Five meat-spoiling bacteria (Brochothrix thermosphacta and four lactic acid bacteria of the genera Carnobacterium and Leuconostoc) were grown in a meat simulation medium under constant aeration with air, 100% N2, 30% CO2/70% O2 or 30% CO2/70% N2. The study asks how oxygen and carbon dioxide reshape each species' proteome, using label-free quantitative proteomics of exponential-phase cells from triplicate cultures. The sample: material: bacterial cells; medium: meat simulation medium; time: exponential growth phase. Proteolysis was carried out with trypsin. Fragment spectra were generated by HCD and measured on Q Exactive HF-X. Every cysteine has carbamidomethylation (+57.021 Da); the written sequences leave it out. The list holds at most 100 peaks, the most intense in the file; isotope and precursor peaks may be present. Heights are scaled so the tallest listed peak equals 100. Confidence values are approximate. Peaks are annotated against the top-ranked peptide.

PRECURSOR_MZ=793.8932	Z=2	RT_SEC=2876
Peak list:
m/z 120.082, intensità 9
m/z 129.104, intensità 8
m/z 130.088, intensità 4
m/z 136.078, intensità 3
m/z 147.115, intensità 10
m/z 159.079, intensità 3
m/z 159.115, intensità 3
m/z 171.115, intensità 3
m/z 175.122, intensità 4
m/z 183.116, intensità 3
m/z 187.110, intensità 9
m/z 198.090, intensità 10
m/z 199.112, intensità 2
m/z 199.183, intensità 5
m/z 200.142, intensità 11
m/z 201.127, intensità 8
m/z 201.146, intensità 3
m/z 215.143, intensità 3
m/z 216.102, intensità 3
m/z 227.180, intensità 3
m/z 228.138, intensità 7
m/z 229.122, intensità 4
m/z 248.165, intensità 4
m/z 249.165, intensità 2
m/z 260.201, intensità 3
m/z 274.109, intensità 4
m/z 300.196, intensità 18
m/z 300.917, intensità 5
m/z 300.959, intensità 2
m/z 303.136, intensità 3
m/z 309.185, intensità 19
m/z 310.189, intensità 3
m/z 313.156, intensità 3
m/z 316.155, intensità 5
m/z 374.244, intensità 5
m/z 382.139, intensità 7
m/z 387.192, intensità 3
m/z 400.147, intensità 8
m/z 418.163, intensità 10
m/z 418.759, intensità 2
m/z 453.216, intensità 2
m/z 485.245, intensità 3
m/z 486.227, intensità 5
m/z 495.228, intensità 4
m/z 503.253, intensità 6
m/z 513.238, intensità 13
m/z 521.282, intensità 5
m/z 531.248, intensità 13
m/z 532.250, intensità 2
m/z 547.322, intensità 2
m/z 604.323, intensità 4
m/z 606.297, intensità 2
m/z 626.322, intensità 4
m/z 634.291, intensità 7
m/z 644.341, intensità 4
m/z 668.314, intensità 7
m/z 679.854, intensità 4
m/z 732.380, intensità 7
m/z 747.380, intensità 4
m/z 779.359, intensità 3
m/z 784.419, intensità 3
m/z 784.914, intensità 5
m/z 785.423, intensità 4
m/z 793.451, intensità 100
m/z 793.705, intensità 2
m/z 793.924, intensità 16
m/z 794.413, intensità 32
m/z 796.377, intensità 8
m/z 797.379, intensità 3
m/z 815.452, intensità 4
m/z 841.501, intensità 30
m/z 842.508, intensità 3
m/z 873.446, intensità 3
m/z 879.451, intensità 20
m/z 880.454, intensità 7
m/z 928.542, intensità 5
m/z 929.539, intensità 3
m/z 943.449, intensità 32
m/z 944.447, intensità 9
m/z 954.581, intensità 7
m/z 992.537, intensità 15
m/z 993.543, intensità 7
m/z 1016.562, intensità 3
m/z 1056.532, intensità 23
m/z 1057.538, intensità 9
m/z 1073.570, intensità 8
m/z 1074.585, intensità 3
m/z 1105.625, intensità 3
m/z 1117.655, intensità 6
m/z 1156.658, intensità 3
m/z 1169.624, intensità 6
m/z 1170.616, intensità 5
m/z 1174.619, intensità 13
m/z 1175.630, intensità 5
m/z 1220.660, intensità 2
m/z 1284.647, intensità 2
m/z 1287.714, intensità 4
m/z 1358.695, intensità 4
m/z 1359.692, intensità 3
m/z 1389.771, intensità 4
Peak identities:
- 147.115: y1
- 260.201: y2
- 374.244: y4
- 521.282: y5
- 668.314: y6
- 796.377: y7
- 943.449: y8
- 1056.532: y9
- 1169.624: y10
- 1284.647: y11
- 216.102: b3
- 303.136: b4
- 418.163: b5
- 531.248: b6
- 644.341: b7
- 129.104: y1-H2O
- 130.088: y1-NH3
- 300.196: y3-NH3
- 604.323: y6-CH4SO
- 732.380: y7-CH4SO
- 779.359: y7-NH3
- 879.451: y8-CH4SO
- 992.537: y9-CH4SO
- 1105.625: y10-CH4SO
- 198.090: b3-H2O
- 400.147: b5-H2O
- 513.238: b6-H2O
- 626.322: b7-H2O
- 503.253: a6
- 228.138: int GGL
- 274.109: int ASD
- 316.155: int SDI
- 387.192: int ASDI
- 120.082: Imm-F
- 532.250: b6 iso1
- 797.379: y7 iso1
- 880.454: y8-CH4SO iso1
- 944.447: y8 iso1
- 993.543: y9-CH4SO iso1
- 1057.538: y9 iso1
Possible identities:
1. GSASDIIFQM(ox)M(ox)GGLK (confidence 99%)
Mods: oxidation on M10 and oxidation on M11 | Chemical formula: C67H111N17O23S2 | Precursor mass error: +15.0 ppm | Share of listed intensity explained: 43% | Backbone bonds with an ion: 11 of 14 | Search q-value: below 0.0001 | Taxon: Carnobacterium divergens | Measured neutral mass: 1585.772 Da | Stretches of unproven order: G1-A3